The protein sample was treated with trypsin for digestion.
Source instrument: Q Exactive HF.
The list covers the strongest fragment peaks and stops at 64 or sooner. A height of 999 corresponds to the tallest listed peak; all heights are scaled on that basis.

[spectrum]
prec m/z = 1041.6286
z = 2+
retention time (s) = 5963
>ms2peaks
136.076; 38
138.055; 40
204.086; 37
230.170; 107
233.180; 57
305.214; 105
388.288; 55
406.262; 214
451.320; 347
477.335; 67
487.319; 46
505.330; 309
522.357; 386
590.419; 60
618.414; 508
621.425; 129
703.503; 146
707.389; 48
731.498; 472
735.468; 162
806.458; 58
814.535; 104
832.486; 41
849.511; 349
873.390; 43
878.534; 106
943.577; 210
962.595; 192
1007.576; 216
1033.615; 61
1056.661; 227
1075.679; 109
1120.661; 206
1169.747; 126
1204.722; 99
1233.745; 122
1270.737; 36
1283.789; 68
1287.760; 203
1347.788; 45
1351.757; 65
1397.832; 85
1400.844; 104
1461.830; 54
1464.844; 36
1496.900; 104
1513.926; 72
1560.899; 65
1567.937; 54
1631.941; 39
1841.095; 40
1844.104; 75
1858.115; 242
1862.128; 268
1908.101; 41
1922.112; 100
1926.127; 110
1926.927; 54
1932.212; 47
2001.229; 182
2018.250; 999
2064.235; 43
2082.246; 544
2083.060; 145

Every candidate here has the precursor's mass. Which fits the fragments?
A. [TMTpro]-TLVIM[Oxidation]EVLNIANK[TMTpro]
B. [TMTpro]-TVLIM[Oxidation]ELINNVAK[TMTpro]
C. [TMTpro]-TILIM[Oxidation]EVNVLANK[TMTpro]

The answer is B, [TMTpro]-TVLIM[Oxidation]ELINNVAK[TMTpro].

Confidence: confident, 99%
Annotated peaks: 451.320 y1; 522.357 y2; 621.425 y3; 735.468 y4; 849.511 y5; 962.595 y6; 1075.679 y7; 1204.722 y8; 1351.757 y9; 1464.844 y10; 406.262 b1; 505.330 b2; 618.414 b3; 731.498 b4; 878.534 b5; 1007.576 b6; 1120.661 b7; 1233.745 b8; 1347.788 b9; 1461.830 b10; 1560.899 b11; 1631.941 b12; 832.486 y5-NH3; 1287.760 y9-CH4SO; 1400.844 y10-CH4SO; 1513.926 y11-CH4SO; 487.319 b2-H2O; 814.535 b5-CH4SO; 943.577 b6-CH4SO; 1056.661 b7-CH4SO; 1169.747 b8-CH4SO; 1283.789 b9-CH4SO; 1397.832 b10-CH4SO; 1496.900 b11-CH4SO; 1567.937 b12-CH4SO; 477.335 a2; 590.419 a3; 703.503 a4; 2082.246 prec; 305.214 intact tag